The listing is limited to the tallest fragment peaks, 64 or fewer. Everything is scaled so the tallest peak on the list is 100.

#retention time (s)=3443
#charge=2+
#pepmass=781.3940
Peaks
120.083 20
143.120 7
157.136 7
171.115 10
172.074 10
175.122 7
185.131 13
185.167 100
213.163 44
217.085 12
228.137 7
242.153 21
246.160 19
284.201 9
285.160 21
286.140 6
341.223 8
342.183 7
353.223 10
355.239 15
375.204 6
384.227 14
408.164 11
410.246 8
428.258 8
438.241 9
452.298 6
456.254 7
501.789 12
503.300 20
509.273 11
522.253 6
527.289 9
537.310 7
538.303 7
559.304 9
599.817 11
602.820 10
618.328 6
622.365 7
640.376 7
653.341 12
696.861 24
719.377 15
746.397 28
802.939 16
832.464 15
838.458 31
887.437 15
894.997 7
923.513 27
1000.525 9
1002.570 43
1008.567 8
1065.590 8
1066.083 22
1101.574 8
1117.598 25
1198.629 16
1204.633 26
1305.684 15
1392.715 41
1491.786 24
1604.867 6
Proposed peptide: TDFPTLSFDTVYR, probability 0.90
PTMs: none | Molecular formula: C72H104N16O23 | Precursor error: +17.5 ppm | Backbone bonds with an ion: 8 of 12 | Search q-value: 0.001 | Taxon: Brochothrix thermosphacta | Measured neutral mass: 1560.773 Da | Order not fixed by the main ion series: T1-D2, S7-F8, T10-Y12
Peak labels: imm. F 120.083; y1 175.122; b2 217.085; y4 538.303; y10 2+ 599.817; y5 653.341; y7 887.437; y8 1000.525; y9 1101.574; y10 1198.629
Apparently also in the isolation window: VLNGLGIAIVSTSEGVITDKEAR/3 at m/z 781.45, with b2 213.163; y2 246.160; y3 375.204; b4 384.227; y4 503.300; y5 618.328; y6 719.377; y7 832.464; y10 1117.598; y11 1204.633; y12 1305.684; y13 1392.715; y14 1491.786; y15 1604.867

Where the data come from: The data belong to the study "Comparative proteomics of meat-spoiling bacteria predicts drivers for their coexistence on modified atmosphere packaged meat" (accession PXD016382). Experimental condition: material: bacterial cells; medium: meat simulation medium; time: exponential growth phase. Digest: trypsin. MS2 spectra: HCD, acquired on Q Exactive HF-X.